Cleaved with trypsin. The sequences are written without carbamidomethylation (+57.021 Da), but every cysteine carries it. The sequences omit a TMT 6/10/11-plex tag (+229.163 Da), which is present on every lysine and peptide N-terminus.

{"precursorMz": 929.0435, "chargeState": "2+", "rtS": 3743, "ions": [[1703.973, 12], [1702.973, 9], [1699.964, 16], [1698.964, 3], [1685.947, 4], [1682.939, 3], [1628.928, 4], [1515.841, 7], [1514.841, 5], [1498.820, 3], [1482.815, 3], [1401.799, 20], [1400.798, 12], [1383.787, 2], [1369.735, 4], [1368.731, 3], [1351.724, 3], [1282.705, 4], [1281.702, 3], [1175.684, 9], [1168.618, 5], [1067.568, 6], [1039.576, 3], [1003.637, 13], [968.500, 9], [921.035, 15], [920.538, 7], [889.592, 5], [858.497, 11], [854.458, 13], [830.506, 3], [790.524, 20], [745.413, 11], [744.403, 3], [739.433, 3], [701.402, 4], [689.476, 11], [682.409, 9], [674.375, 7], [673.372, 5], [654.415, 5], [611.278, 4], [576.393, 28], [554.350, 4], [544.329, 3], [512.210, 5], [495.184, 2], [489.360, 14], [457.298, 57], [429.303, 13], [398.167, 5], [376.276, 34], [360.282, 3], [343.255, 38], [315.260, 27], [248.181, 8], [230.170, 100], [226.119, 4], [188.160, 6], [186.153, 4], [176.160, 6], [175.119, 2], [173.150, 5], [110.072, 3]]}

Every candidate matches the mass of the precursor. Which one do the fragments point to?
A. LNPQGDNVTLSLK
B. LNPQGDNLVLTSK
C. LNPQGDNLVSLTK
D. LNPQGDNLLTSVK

Answer: A (LNPQGDNVTLSLK). Matches (b and y ions) = 21 for A, 13 for B, 13 for C and 13 for D.

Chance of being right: 0.99
Marked peaks: 226.12 = internal-PQ | 230.17 = intact tag | 315.26 = a1 | 343.26 = b1 | 376.28 = y1 | 398.17 = internal-PQGD | 429.30 = a2 | 457.30 = b2 | 489.36 = y2 | 512.21 = internal-PQGDN | 554.35 = b3 | 576.39 = y3 | 611.28 = internal-PQGDNV | 654.42 = a4 | 682.41 = b4 | 689.48 = y4 | 739.43 = b5 | 790.52 = y5 | 854.46 = b6 | 889.59 = y6 | 920.54 = precursor-17(2+) | 968.50 = b7 | 1003.64 = y7 | 1039.58 = a8 | 1067.57 = b8 | 1168.62 = b9 | 1175.68 = y9 | 1281.70 = b10 | 1282.71 = b10 M+1 | 1368.73 = b11 | 1369.74 = b11 M+1 | 1400.80 = y11 | 1401.80 = y11 M+1 | 1514.84 = y12 | 1515.84 = y12 M+1